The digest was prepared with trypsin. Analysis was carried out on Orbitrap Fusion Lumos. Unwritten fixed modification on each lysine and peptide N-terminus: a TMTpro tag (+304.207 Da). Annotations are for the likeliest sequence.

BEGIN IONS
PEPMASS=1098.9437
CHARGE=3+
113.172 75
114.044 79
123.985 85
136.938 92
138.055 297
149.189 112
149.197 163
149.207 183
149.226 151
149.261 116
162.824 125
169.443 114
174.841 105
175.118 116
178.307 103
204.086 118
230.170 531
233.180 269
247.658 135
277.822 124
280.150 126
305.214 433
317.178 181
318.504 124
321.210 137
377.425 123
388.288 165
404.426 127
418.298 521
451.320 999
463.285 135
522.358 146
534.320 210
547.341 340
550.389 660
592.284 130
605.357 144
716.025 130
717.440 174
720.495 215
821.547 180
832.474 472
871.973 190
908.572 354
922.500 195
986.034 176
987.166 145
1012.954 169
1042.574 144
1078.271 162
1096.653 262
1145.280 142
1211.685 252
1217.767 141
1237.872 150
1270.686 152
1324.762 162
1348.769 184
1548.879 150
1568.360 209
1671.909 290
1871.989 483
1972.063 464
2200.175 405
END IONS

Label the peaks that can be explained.
305.214 = intact tag, 418.298 = b1, 451.320 = y1, 547.341 = b2, 550.389 = y2, 717.440 = b4, 720.495 = y4, 821.547 = y5, 832.474 = b5, 871.973 = b10 2+, 908.572 = y6, 986.034 = b12 2+, 1042.574 = b13 2+, 1096.653 = y8, 1211.685 = y9, 1324.762 = y10, 1671.909 = b9, 1871.989 = b11

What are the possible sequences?
- LEGIDKYEDAEVLDSTSTGIVK: secure

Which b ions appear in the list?
b1, b2, b4, b5, b9, b10, b11, b12 and b13.

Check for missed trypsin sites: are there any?
1 left uncut: after K6.

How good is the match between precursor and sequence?
Calculated m/z: 1098.9427; error: +0.9 ppm.